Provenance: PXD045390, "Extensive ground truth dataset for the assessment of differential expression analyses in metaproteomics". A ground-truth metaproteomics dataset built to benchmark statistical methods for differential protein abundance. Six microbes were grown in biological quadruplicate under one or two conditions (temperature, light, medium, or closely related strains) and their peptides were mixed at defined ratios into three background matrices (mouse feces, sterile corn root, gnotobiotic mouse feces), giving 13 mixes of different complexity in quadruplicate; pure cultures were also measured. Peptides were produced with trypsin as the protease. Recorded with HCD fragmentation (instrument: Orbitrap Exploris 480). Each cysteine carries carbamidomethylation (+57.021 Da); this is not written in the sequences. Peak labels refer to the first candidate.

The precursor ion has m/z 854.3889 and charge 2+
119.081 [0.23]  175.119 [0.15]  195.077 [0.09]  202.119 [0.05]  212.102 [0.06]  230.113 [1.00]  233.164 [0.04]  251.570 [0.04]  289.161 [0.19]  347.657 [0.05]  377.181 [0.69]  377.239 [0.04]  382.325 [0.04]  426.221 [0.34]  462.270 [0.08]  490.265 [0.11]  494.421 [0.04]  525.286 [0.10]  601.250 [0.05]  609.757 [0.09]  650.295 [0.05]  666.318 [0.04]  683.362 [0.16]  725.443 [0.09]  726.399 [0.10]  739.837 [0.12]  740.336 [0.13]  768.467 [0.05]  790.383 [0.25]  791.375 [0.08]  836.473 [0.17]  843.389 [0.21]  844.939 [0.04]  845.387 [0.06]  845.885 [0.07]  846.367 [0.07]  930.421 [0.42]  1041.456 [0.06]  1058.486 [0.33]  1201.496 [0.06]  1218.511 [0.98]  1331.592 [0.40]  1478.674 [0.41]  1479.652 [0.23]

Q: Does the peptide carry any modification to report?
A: No, nothing to report.

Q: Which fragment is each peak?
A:
230.113 b(2)
1218.511 y(10)
377.181 b(3)
930.421 y(8)
1478.674 y(12)
1331.592 y(11)
426.221 y(3)
1058.486 y(9)
843.389 y(7)
289.161 y(2)
683.362 y(6)
175.119 y(1)
740.336 y(12)(2+) iso1
739.837 y(12)(2+)
490.265 b(4)
525.286 y(4)
609.757 y(10)(2+)
462.270 a(4)
845.885 prec-17(2+)
1041.456 y(9)-17
845.387 prec-18(2+)
1201.496 y(10)-17
212.102 b(2)-18
202.119 a(2)
601.250 y(10)-17(2+)
650.295 b(5)

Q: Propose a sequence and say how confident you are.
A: TQFICQSCGTVHNR, firm

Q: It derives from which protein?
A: DNA repair protein RadA (radA, Q1MJ17, Rhizobium johnstonii), residues 7 to 20; it is shared, with other genes numbering 1.

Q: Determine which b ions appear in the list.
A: b2, b3, b4 and b5.